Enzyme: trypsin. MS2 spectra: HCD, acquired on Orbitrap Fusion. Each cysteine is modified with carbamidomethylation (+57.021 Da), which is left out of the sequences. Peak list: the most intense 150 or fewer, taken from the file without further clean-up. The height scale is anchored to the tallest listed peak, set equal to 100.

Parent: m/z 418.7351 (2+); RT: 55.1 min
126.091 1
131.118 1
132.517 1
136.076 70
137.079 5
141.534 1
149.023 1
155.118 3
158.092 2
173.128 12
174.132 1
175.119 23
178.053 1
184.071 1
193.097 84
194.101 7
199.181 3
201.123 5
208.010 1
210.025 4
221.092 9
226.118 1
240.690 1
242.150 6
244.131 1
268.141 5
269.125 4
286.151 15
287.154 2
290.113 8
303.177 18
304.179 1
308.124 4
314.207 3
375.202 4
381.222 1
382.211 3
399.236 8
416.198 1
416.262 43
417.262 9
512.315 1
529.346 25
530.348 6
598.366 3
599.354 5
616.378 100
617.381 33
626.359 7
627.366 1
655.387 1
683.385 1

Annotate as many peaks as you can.
175.12: y1 +R, 303.18: y2 +Q, 416.26: y3 +I, 529.35: y4 +L, 616.38: y5 +S, 221.09: b2 +GY, 308.12: b3 +S, 158.09: y1-NH3, 286.15: y2-NH3, 399.24: y3-NH3, 512.32: y4-NH3, 598.37: y5-H2O, 599.35: y5-NH3, 381.22: y6-H2O 2+, 290.11: b3-H2O, 193.10: a2, 173.13: internal SL-CO, 201.12: internal SL, 242.15: internal IQ, 314.21: internal SLI, 136.08: immonium Y, 137.08: immonium Y isotope, 174.13: internal SL-CO isotope, 194.10: a2 isotope, 287.15: y2-NH3 isotope, 304.18: y2 isotope, 417.26: y3 isotope, 530.35: y4 isotope, 617.38: y5 isotope

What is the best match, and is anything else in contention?
#1 GYSLIQR: 99%

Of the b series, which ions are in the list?
b2 and b3.